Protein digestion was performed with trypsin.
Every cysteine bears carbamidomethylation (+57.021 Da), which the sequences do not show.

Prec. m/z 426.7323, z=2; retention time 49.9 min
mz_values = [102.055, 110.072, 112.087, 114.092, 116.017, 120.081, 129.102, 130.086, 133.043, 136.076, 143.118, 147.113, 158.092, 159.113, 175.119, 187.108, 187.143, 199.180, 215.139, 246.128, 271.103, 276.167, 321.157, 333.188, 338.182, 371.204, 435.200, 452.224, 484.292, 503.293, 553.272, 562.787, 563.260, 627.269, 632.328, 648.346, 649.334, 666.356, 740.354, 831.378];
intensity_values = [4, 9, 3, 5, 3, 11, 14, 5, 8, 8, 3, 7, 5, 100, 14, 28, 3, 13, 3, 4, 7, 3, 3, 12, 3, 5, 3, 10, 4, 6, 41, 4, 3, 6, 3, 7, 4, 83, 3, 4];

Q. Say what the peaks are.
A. 112.087 = imm(R-NH3); 136.076 = imm(Y); 158.092 = y(1)-NH3; 159.113 = a(2); 175.119 = y(1); 187.108 = b(2); 187.143 = int. LT-CO; 215.139 = int. LT; 321.157 = y(2)-NH3; 338.182 = y(2); 435.200 = y(3)-NH3; 452.224 = y(3); 553.272 = y(4); 648.346 = y(5)-H2O; 649.334 = y(5)-NH3; 666.356 = y(5)

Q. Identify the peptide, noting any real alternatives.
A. SVLTNYR
Confidence: near certain